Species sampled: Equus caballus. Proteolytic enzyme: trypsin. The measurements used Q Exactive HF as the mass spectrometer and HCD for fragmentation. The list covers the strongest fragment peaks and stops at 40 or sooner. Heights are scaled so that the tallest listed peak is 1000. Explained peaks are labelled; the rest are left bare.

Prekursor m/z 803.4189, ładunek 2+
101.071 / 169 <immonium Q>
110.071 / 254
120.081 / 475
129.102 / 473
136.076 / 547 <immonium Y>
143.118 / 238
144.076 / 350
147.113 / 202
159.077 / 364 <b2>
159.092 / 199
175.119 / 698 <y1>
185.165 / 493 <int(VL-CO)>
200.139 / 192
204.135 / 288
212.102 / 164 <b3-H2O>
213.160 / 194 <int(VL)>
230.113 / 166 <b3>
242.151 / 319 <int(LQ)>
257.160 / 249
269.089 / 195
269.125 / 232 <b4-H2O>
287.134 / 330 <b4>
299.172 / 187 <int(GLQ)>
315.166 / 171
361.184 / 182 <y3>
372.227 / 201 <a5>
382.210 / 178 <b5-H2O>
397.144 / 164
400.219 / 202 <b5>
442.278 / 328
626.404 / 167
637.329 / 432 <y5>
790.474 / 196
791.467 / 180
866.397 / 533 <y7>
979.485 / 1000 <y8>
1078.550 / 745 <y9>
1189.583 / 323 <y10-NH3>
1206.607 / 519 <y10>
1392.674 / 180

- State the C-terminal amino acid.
  The residue is arginine (R).

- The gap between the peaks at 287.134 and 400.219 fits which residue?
  The spacing comes out at 113.085. That corresponds to leucine or isoleucine (L/I), residue mass 113.084.

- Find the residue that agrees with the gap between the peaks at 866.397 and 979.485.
  The two peaks differ by 113.088; this matches leucine or isoleucine (L/I), residue mass 113.084.

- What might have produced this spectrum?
  SAAGLQVLNDYLADR (0.90)

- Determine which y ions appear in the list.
  y1, y3, y5, y7, y8, y9 and y10.

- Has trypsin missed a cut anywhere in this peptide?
  No missed sites.